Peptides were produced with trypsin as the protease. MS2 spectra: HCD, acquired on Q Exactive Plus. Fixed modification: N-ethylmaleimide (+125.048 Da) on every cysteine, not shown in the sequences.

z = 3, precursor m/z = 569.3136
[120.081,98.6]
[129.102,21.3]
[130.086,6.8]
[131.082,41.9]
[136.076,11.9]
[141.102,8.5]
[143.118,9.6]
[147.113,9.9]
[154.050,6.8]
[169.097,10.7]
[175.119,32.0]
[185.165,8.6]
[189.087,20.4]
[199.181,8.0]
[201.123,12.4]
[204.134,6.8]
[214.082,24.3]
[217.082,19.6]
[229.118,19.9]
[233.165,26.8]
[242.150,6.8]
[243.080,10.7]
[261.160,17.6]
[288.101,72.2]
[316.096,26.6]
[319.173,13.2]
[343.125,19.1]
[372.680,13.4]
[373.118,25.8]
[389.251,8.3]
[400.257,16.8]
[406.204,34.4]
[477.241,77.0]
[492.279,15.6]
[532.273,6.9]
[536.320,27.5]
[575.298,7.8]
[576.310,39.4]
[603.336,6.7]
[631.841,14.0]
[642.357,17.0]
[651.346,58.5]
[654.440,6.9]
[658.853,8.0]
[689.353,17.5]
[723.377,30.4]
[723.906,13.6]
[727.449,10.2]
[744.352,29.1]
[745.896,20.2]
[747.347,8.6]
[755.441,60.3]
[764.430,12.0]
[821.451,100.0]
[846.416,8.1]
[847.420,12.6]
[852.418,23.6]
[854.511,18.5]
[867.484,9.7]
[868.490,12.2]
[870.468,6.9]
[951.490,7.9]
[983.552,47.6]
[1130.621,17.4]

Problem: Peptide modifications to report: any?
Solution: Modifications to report: none.

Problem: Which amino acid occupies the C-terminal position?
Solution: R, arginine.

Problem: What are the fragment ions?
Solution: 175.12 y1 +R | 319.17 y3 +GS | 406.20 y4 +S | 477.24 y5 +A | 576.31 y6 +V | 723.38 y7 +F | 852.42 y8 +E | 951.49 y9 +V | 642.36 b6 | 755.44 b7 +I | 854.51 b8 +V | 983.55 b9 +E | 492.28 b9 2+ | 1130.62 b10 +F | 727.45 a7 | 120.08 immonium F

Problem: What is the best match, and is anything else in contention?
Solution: ALRTEAIVEFVASGSR [confident]

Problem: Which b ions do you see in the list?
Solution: b6, b7, b8, b9 and b10.

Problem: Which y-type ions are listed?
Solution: y1, y3, y4, y5, y6, y7, y8 and y9.